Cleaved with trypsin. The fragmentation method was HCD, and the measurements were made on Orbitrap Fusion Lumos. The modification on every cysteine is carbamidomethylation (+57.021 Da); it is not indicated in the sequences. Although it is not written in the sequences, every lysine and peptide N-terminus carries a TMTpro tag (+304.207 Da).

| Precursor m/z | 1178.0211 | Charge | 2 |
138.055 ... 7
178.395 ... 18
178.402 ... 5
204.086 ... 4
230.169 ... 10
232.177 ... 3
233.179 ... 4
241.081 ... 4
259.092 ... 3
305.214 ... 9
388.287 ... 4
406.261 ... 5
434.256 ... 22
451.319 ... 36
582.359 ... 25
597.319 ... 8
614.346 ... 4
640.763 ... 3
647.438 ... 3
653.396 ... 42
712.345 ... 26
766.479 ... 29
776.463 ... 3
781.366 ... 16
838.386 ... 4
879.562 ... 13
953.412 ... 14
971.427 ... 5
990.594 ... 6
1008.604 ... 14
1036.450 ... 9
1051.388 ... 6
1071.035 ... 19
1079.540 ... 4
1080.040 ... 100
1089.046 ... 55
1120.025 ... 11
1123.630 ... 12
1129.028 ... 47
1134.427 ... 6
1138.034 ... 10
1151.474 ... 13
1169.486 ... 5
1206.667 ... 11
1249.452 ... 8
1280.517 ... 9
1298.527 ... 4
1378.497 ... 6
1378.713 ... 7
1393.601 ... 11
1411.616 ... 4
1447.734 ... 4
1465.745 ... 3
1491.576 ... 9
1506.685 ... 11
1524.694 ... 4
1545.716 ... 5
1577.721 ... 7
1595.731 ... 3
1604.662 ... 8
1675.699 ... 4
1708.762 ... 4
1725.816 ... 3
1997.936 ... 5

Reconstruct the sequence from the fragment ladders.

Since the precursor at m/z 1178.0211 has charge 2+, its neutral mass is 2354.028 Da.

y ions in order from the C-terminus, measured from water plus a proton (19.018):
y1 451.319: +432.301 = K(+304.21)
y2 582.359: +131.040 = M
y3 653.396: +71.037 = A
y4 766.479: +113.083 = L/I
y5 879.562: +113.083 = L/I
y6 1008.604: +129.042 = E
y7 1123.630: +115.026 = D
Last y ion to MH+: 1231.40 = a gap (residues unknown)

The b ladder begins at 1.007 (a proton) and is read from the N-terminus:
b1 434.256: +433.249 = E with the terminal +304.21
b2 597.319: +163.063 = Y
b3 712.345: +115.026 = D
b? 1051.388: +339.043 = a gap (residues unknown)

From b 1051.388, y 1123.630 and the neutral mass: 181.02 = T(+79.97)

Combined: EYD[339.043 Da]T[Phospho]DELLAMK. These steps give only the mass of each gap. Any L could be I.

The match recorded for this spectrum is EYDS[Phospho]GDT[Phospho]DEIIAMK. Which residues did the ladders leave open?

339.043 = S[Phospho]GD (calculated 339.047)
Calculated mass 2354.029 Da; observed 2354.028 Da.

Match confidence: 0.99
Explained peaks: 305.214 intact tag, 406.261 a1, 434.256 b1, 451.319 y1, 582.359 y2, 597.319 b2, 653.396 y3, 712.345 b3, 766.479 y4, 781.366 b4-H3PO4, 838.386 b5-H3PO4, 879.562 y5, 953.412 b6-H3PO4, 990.594 y6-H2O, 1008.604 y6, 1051.388 b6, 1123.630 y7, 1129.028 precursor-H3PO4++, 1134.427 b7-H3PO4, 1206.667 y8-H3PO4, 1249.452 b8-H3PO4, 1378.497 b9-H3PO4, 1378.713 y10-H3PO4, 1491.576 b10-H3PO4, 1545.716 y11-H3PO4, 1604.662 b11-H3PO4, 1675.699 b12-H3PO4